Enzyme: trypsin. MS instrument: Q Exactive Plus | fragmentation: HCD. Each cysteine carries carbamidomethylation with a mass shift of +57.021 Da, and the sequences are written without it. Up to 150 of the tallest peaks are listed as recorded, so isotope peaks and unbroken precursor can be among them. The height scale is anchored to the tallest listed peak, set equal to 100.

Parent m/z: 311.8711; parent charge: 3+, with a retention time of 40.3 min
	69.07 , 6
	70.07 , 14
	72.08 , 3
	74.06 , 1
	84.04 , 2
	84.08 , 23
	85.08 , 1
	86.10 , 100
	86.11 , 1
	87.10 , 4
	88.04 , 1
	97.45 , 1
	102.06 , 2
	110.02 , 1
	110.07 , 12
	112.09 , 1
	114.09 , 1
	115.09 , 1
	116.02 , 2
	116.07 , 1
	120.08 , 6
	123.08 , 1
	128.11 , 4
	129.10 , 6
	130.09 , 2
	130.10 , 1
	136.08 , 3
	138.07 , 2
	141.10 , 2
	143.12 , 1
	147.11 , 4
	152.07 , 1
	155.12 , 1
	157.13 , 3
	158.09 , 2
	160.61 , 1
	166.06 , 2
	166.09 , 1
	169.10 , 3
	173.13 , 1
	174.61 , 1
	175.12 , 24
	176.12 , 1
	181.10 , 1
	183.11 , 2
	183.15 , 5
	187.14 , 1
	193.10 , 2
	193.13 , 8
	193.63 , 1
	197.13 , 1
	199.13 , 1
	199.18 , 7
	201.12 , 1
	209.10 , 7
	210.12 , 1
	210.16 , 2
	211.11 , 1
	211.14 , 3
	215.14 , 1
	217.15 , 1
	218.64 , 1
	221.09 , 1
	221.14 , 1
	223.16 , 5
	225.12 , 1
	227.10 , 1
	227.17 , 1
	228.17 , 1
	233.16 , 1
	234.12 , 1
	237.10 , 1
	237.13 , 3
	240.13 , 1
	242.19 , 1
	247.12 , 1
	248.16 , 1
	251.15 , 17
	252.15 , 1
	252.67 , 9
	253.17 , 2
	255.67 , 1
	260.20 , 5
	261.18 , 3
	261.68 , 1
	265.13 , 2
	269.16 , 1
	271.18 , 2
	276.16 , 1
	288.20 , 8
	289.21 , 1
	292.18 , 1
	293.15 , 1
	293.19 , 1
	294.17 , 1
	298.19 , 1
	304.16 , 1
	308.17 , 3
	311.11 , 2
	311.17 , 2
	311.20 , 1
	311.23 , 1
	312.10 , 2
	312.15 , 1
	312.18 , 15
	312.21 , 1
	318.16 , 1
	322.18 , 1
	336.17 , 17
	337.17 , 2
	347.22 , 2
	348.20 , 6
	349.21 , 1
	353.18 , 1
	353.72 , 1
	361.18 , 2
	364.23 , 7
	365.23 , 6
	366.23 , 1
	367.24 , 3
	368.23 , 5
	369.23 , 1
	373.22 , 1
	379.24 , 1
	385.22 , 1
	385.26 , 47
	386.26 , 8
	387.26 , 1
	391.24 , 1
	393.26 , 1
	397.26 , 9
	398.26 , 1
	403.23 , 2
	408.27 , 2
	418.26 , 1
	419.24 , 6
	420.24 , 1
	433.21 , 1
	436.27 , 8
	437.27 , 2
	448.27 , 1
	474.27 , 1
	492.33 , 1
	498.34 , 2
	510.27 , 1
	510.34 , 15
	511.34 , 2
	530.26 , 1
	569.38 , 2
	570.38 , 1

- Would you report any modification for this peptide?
  No modification to report.

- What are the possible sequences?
  KVHAIPLR
Assignment confidence: 0.99

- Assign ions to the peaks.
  {"70.07": "imm P", "72.08": "imm V", "84.08": "imm K-NH3", "85.08": "imm K-NH3 isotope", "86.10": "imm L/I", "87.10": "imm L/I isotope", "110.07": "imm H", "112.09": "imm R-NH3", "158.09": "y1-NH3", "174.61": "b3-NH3++", "175.12": "y1", "176.12": "y1 isotope", "193.13": "y3++", "193.63": "y3++ isotope", "209.10": "int. HA", "210.12": "b4-NH3++", "210.16": "b2-H2O", "211.14": "b2-NH3", "218.64": "b4++", "228.17": "b2", "237.13": "int. VH", "271.18": "y2-NH3", "288.20": "y2", "289.21": "y2 isotope", "308.17": "int. VHA", "347.22": "b3-H2O", "348.20": "b3-NH3", "349.21": "b3-NH3 isotope", "353.72": "y6++", "365.23": "b3", "366.23": "b3 isotope", "367.24": "y3-H2O", "368.23": "y3-NH3", "369.23": "y3-NH3 isotope", "385.26": "y3", "386.26": "y3 isotope", "387.26": "y3 2nd isotope", "408.27": "a4", "418.26": "b4-H2O", "419.24": "b4-NH3", "420.24": "b4-NH3 isotope", "436.27": "b4", "437.27": "b4 isotope", "498.34": "y4", "569.38": "y5", "570.38": "y5 isotope"}

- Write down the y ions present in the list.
  y1, y2, y3, y4, y5 and y6.

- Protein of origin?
  Guanine nucleotide-binding protein G(I)/G(S)/G(T) subunit beta-2 (Gnb2, P62880), residues 89 to 96; the same sequence is also encoded elsewhere (other genes: 2).